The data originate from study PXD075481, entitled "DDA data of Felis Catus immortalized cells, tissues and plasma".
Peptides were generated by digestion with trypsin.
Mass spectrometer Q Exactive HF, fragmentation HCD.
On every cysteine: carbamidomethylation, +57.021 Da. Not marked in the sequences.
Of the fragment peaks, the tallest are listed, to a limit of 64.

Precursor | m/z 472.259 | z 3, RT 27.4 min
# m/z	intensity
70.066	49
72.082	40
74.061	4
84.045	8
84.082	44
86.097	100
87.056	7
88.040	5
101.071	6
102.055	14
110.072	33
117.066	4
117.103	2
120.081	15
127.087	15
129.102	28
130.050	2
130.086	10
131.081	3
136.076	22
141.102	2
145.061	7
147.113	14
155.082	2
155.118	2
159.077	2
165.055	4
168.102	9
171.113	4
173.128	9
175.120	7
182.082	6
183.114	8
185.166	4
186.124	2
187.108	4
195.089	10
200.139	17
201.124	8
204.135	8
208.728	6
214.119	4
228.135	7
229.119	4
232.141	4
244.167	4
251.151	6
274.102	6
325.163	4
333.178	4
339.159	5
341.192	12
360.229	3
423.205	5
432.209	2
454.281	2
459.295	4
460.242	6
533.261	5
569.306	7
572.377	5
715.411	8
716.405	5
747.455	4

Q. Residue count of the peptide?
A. Its length is 13 residues.

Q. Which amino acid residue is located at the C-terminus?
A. Residue: lysine (K).

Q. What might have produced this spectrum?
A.
1) KTESSLSLDIHGK 0.98

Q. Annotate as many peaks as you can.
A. y1++ (74.061), immonium E-H2O (84.045), immonium K-NH3 (84.082), immonium L/I (86.097), immonium D (88.040), immonium E (102.055), immonium H (110.072), y1-H2O+ (129.102), y1-NH3+ (130.086), y1+ (147.113), y2-H2O+ (186.124), y2-NH3+ (187.108), y2+ (204.135), y3+ (341.192), y4+ (454.281), b5+ (533.261), y5+ (569.306)
Probably co-isolated: SGEVLVNVK [z=2] - b2+ (145.061), b3+ (274.102), y3+ (360.229), y4+ (459.295), y5+ (572.377)